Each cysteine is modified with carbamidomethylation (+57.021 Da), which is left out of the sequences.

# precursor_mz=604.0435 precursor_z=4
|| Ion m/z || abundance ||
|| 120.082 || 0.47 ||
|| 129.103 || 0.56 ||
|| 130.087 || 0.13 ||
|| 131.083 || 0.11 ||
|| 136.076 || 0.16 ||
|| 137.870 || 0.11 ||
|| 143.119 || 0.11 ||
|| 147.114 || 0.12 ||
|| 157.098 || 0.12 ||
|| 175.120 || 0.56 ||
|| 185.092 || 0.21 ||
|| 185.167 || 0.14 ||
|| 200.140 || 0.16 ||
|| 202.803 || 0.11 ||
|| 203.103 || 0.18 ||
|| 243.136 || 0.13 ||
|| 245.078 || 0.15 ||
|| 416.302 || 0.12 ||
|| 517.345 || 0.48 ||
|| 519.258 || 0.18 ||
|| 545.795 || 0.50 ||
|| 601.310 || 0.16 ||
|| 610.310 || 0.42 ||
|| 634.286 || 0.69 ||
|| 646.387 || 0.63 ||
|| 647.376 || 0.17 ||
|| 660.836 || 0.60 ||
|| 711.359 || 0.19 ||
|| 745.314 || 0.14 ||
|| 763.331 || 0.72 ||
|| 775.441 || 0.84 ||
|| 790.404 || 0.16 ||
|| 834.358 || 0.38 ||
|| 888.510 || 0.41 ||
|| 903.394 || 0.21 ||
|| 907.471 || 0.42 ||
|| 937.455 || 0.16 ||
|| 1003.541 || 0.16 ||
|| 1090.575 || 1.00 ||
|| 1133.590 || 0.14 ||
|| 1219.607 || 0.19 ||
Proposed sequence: KGDFADEASATTESDIEETLKR (secure, 99%)
Formula: C100H161N27O42
Calculated monoisotopic mass: 2412.1292 Da
Error: +6.5 ppm
Intensity explained: 80%
Bond coverage: 15 of 21
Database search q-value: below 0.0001
Order not shown by the fragments: K1-A5, S9-A10, L20-K21
Matched peaks: 175.120 -> y1 | 416.302 -> y3 | 517.345 -> y4 | 646.387 -> y5 | 775.441 -> y6 | 888.510 -> y7 | 1003.541 -> y8 | 1090.575 -> y9 | 545.795 -> y9++ | 1219.607 -> y10 | 610.310 -> y10++ | 660.836 -> y11++ | 711.359 -> y12++ | 790.404 -> y14++ | 519.258 -> b5 | 634.286 -> b6 | 763.331 -> b7 | 834.358 -> b8 | 200.140 -> y3-NH3++ | 601.310 -> y10-H2O++ | 745.314 -> b7-H2O | 903.394 -> b9-H2O | 185.092 -> int. TT-H2O | 203.103 -> int. TT | 243.136 -> int. IE | 245.078 -> int. DE | 120.082 -> imm. F

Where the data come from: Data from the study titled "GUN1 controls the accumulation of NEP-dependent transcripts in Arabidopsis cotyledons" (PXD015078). Taxonomy: Arabidopsis thaliana. Sample conditions: strain: Col-0; genotype: wild type; material: seedlings (cotyledons); treatment: none (no lincomycin); time: 6 days after sowing; extract: soluble protein fraction. Digest: trypsin. Acquisition was done on Q Exactive.